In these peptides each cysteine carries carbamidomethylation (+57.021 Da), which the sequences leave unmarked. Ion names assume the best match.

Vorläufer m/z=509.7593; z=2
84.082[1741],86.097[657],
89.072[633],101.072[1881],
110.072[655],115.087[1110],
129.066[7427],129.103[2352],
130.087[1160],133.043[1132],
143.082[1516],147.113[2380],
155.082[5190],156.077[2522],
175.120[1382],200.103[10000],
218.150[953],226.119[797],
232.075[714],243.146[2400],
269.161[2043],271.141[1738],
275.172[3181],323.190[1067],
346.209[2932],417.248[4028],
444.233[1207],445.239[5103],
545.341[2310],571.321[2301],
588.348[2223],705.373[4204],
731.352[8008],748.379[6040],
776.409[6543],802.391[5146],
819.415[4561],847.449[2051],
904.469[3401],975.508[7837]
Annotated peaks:
  147.113 y1 +K
  218.150 y2 +A
  275.172 y3 +G
  346.209 y4 +A
  417.248 y5 +A
  588.348 y6 +K[+43.0058]
  748.379 y7 +C
  819.415 y8 +A
  129.066 b2 +AG
  200.103 b3 +A
  271.141 b4 +A
  129.103 y1-18
  130.087 y1-17
  571.321 y6-17
  731.352 y7-17
  802.391 y8-17
  101.072 a2
  243.146 a4
  115.087 AA-28 internal
  143.082 AA internal
  232.075 AC internal
  84.082 immonium K-17
  133.043 immonium C(cam)
Call: AGAACK[+43.0058]AAGAK
Posterior probability: 0.90
Not ruled out: n/a
Modified residues: carbamylation on K6 | Theoretical neutral mass: 1017.5026 Da | Mass error: +1.5 ppm | Cleavages seen: 9 of 10 | Stretches of unproven order: A1-G2

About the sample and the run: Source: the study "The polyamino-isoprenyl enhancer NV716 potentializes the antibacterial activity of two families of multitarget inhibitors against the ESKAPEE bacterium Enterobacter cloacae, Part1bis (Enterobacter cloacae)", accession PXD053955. The biological material was derived from Enterobacter cloacae. The sample: strain: ATCC 23355; material: cell lysate; extract: streptavidin enrichment of click-labelled proteins. The digestion used trypsin. Spectra were acquired on Q Exactive Plus. Processing: isotope clusters collapsed and converted to charge 1; other peaks left as measured.